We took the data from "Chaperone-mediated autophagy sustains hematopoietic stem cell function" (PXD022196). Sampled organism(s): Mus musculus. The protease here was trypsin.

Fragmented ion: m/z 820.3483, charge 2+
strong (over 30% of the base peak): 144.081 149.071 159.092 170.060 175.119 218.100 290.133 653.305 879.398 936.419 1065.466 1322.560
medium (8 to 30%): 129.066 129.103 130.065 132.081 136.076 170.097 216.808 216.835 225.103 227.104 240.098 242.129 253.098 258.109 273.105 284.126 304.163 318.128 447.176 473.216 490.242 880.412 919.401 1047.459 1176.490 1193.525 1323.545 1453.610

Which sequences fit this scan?
WMEQEGPEYWER (prob. 0.99)

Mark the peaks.
y(1): 175.119
y(2): 304.163
y(3): 490.242
y(4): 653.305
y(6): 879.398
y(7): 936.419
y(8): 1065.466
y(9): 1193.525
y(10): 1322.560
y(11): 1453.610
b(2): 318.128
y(3)-NH3: 473.216
y(7)-NH3: 919.401
y(8)-H2O: 1047.459
y(9)-NH3: 1176.490
a(2): 290.133
PE internal: 227.104
EQ-H2O internal: 240.098
EQ internal: 258.109
EGP internal: 284.126
Y immonium: 136.076
W immonium: 159.092

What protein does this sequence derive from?
H-2 class I histocompatibility antigen, Q10 alpha chain (H2-Q10, P01898), residues 75 to 86; it is shared, with other genes numbering 29.

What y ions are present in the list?
y1, y2, y3, y4, y6, y7, y8, y9, y10 and y11.